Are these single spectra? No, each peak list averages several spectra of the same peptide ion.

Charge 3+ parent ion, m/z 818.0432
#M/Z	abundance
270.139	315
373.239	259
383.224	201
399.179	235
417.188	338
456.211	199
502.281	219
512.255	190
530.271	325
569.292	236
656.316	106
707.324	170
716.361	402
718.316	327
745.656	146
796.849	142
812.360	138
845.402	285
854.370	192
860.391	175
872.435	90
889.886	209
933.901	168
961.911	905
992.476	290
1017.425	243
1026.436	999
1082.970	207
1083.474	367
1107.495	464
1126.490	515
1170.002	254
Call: LSSLEGSADQDEIDFEFLGHDK
Probability: 0.99
Close rivals: none found
PTMs: none; Elemental formula: C106H158N26O41; Theoretical neutral mass: 2451.1078 Da; Cleavages seen: 14 of 21
Identified fragments: b3-H2O at 270.139; b4-H2O at 383.224; int(SSLE) at 417.188; y4 at 456.211; a5 at 502.281; b5-H2O at 512.255; b5 at 530.271; y5 at 569.292; b7-H2O at 656.316; y6 at 716.361; y13++ at 796.849; precursor-NH3+++ at 812.360; y7 at 845.402; y14++ at 854.370; b9 at 860.391; y15++ at 889.886; y17++ at 961.911; y8 at 992.476; y18-H2O++ at 1017.425; y18++ at 1026.436; y19++ at 1082.970; y19++ M+1 at 1083.474; y9 at 1107.495; y20++ at 1126.490; y21++ at 1170.002

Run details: The material is from Zea mays. Fragmentation | CID.